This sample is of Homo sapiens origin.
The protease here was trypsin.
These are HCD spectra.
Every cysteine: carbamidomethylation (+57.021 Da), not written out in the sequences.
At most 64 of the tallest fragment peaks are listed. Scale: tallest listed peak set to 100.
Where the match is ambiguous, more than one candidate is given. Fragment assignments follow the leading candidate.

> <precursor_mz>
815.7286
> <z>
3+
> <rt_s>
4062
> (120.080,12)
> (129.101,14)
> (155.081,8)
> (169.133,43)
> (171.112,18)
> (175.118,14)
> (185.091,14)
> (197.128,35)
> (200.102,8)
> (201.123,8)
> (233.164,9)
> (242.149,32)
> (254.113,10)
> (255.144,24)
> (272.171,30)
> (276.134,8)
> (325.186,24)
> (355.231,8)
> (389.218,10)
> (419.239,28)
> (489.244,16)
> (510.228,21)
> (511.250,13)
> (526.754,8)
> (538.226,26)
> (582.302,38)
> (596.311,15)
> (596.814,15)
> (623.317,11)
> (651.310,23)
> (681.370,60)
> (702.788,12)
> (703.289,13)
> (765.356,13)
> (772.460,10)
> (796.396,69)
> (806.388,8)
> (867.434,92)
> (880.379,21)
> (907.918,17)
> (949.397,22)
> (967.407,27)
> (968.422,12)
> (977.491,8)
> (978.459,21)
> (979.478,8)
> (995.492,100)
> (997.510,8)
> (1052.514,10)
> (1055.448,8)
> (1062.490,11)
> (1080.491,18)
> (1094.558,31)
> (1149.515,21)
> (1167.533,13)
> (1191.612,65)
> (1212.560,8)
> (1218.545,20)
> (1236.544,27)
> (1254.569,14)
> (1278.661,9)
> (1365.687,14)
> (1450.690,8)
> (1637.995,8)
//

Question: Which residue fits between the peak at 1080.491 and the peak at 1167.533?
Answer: The step is 87.042; serine (S) has residue mass 87.032 and matches it.

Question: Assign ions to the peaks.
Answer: 175.118 is y1 +R; 272.171 is y2 +P; 419.239 is y3 +F; 582.302 is y4 +Y; 681.370 is y5 +V; 796.396 is y6 +D; 867.434 is y7 +A; 995.492 is y8 +Q; 1094.558 is y9 +V; 1191.612 is y10 +P; 596.311 is y10²⁺; 1278.661 is y11 +S; 1365.687 is y12 +S; 538.226 is b5; 651.310 is b6 +L; 765.356 is b7 +N; 880.379 is b8 +N(+0.98); 967.407 is b9 +S; 1080.491 is b10 +L; 1167.533 is b11 +S; 1254.569 is b12 +S; 1450.690 is b14 +PV; 255.144 is y2-NH3; 977.491 is y8-H2O; 978.459 is y8-NH3; 489.244 is y8-H2O²⁺; 949.397 is b9-H2O; 1062.490 is b10-H2O; 1149.515 is b11-H2O; 1236.544 is b12-H2O; 201.123 is a2; 510.228 is a5; 623.317 is a6; 169.133 is internal PV-CO; 185.091 is internal SP; 197.128 is internal PV; 200.102 is internal QA; 325.186 is internal PVQ; 511.250 is internal PVQAD; 120.080 is immonium F; 596.814 is y10²⁺+i

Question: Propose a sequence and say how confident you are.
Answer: LDDGHLNN(+0.98)SLSSPVQADVYFPR
Probability: 90%
Close rivals: LDDGHLN(+0.98)NSLSSPVQADVYFPR (confidence 5%)

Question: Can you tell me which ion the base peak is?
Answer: Peak m/z 995.492 -> y8: the last 8 residues (QADVYFPR), charge 1+.